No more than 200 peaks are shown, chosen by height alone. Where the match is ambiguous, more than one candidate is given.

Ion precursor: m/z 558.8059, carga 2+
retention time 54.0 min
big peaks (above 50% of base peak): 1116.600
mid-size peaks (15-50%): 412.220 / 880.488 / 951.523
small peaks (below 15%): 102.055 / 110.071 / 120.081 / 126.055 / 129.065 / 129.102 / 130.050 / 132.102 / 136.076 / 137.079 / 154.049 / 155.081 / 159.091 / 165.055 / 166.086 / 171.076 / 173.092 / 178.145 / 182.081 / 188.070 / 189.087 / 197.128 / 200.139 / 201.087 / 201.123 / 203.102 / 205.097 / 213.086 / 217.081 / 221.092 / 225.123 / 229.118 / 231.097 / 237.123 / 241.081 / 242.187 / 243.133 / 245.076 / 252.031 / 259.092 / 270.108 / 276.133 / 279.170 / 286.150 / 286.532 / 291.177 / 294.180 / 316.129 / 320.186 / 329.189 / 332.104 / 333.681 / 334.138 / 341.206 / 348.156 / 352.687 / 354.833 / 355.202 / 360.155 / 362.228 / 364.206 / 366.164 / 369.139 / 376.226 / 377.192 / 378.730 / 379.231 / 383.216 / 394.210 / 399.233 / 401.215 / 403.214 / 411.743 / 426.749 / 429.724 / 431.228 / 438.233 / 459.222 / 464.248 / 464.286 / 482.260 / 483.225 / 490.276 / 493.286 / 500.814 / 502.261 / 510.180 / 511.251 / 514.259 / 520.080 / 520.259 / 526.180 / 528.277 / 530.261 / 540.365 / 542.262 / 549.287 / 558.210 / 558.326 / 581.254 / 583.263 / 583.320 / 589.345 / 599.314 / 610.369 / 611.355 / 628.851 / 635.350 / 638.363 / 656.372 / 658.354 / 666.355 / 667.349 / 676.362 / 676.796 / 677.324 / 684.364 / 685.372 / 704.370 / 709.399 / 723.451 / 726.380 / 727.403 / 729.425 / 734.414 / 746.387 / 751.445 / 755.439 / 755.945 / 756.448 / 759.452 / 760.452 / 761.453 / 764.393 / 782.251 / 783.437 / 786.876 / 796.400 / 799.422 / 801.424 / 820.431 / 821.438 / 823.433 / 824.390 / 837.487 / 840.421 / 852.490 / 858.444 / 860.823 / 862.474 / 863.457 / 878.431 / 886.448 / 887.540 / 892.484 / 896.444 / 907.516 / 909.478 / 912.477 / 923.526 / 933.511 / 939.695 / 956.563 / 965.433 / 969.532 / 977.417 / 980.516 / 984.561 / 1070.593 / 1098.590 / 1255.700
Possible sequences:
1. [-17.0265]-QLKERLEAF (secure, 99%)
PTMs: cyclisation to pyroglutamate on the N-terminus; Elemental formula: C51H81N13O15; Mass error: -0.2 ppm; Matched intensity: 55%; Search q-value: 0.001; Protein: F-box/LRR-repeat protein 5 (FBXL5, Q9UKA1); Taxon: Homo sapiens; Stretches of unproven order: Q1-L2
Fragment annotation: 1116.600 -> prec; 951.523 -> b8; 880.488 -> b7; 923.526 -> a8; 166.086 -> y1; 764.393 -> y6; 892.484 -> y7; 237.123 -> y2; 120.081 -> immonium F; 638.363 -> b5; 635.350 -> y5; 751.445 -> b6; 933.511 -> b8-H2O; 197.128 -> a2; 862.474 -> b7-H2O; 438.233 -> y7-NH3++; 464.248 -> b4-H2O; 852.490 -> a7; 482.260 -> b4; 863.457 -> b7-NH3; 723.451 -> a6; 399.233 -> ERL internal; 376.226 -> b6++; 225.123 -> b2; 734.414 -> b6-NH3; 528.277 -> ERLE internal; 746.387 -> y6-H2O; 102.055 -> immonium E; 348.156 -> y3-H2O; 610.369 -> a5; 366.164 -> y3

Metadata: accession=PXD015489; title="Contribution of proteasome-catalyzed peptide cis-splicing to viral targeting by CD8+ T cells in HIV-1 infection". Origin (species): Homo sapiens. Conditions of this sample: strain: C8166; material: T cell line cells; treatment: HIV-1 IIIB infection; extract: HLA class I-bound peptides (W6/32 immunoprecipitation). The spectra come from peptides that were not subjected to protease digestion. Source instrument: Orbitrap Fusion Lumos.